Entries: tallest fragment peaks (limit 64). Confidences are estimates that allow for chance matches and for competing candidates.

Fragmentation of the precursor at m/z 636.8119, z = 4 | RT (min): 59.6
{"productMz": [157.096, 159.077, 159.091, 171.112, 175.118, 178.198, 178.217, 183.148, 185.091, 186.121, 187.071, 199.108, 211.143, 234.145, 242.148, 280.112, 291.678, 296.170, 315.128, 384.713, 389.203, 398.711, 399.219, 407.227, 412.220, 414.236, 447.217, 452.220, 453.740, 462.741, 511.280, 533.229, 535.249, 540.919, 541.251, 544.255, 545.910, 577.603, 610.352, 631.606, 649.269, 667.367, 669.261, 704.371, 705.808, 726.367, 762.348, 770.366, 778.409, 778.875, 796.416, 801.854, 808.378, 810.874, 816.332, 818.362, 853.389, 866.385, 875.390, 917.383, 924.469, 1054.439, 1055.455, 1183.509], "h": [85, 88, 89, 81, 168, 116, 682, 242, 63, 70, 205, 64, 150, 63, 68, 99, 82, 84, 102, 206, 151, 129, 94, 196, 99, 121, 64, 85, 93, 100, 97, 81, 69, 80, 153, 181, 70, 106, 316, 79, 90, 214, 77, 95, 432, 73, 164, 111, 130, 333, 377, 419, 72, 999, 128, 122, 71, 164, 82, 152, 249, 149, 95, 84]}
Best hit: TPKSPVGEQPILNEHTFC[Carbamidomethyl]AGM[Oxidation]SK
Match confidence: very strong
PTMs: carbamidomethylation on C18 and oxidation on M21 | Calculated mass: 2543.2148 Da | Matched intensity: 60% | Bond coverage: 15 of 22 | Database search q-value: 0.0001 | Measured neutral mass: 2543.218 Da | Order not fixed by the main ion series: T1-P2, K3-S4, N13-E14, C18-M21, S22-K23
Marked peaks:
mz,ion
157.096,int. VG
159.077,int. GE-CO
171.112,a2
183.148,int. PI-CO
185.091,int. SP
187.071,int. GE
199.108,b2
211.143,int. PI
234.145,y2
315.128,int. GEQ
398.711,b8++
414.236,b4
453.740,b9-H2O++
462.741,b9++
511.280,b5
540.919,y14+++
541.251,y14+++ M+1
610.352,b6
649.269,y11++
667.367,b7
669.261,y6
704.371,int. PILNEH
705.808,y12++
762.348,y13++
778.409,b8-H2O
778.875,y14-CH4SO++
796.416,b8
810.874,y14++
816.332,y7
866.385,y15-NH3++
917.383,y8
924.469,b9
1054.439,y9

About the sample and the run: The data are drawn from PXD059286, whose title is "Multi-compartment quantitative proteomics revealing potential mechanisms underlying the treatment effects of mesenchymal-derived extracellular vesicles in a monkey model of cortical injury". The sample analysed here came from Macaca mulatta. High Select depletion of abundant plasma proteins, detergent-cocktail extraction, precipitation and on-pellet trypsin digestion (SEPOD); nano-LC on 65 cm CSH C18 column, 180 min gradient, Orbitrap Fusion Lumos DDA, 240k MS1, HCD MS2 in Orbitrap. Sample conditions: material: depleted plasma; health: cortical injury of primary motor cortex; time: 14 days after injury (before second infusion). Digested with trypsin. How were the spectra acquired? On Orbitrap Fusion Lumos, using HCD.